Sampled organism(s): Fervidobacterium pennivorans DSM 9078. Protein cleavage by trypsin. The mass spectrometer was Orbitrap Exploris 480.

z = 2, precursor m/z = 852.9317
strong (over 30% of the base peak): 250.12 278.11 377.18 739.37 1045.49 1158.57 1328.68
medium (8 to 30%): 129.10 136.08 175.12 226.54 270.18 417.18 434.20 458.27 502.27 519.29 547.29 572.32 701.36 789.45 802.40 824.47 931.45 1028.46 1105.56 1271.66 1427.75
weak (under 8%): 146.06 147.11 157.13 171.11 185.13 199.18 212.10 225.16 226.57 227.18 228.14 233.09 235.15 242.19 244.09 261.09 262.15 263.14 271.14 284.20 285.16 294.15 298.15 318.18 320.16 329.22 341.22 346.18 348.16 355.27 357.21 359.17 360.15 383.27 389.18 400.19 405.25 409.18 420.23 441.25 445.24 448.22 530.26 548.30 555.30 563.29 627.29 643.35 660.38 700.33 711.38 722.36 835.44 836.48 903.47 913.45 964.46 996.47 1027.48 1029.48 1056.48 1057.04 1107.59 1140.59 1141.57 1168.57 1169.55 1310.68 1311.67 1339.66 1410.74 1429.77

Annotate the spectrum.
y1 +R 175.12, y2 +S 262.15, y4 +PV 458.27, y5 +N 572.32, y6 +E 701.36, y7 +T 802.40, y8 +E 931.45, y9 +N 1045.49, y10 +I 1158.57, y11 +L 1271.66, y12 +G 1328.68, y13 +V 1427.75, b2 +NY 278.11, b3 +V 377.18, b4 +G 434.20, b5 +L 547.29, y4-NH3 441.25, y9-H2O 1027.48, y9-NH3 1028.46, b2-NH3 261.09, b3-H2O 359.17, b3-NH3 360.15, b4-NH3 417.18, b5-NH3 530.26, b6-NH3 643.35, a2 250.12, a5 519.29, int GL 171.11, int LI-CO 199.18, int NP 212.10, int LI 227.18, int IN 228.14, int NE 244.09, int VGL 270.18, int GLI 284.20, int YVG 320.16, int LIN 341.22, imm(Y) 136.08

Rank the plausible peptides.
NYVGLINETENPVSR
Confidence: 0.99

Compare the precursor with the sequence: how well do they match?
Calculated m/z 852.9312 implies an error of +0.6 ppm.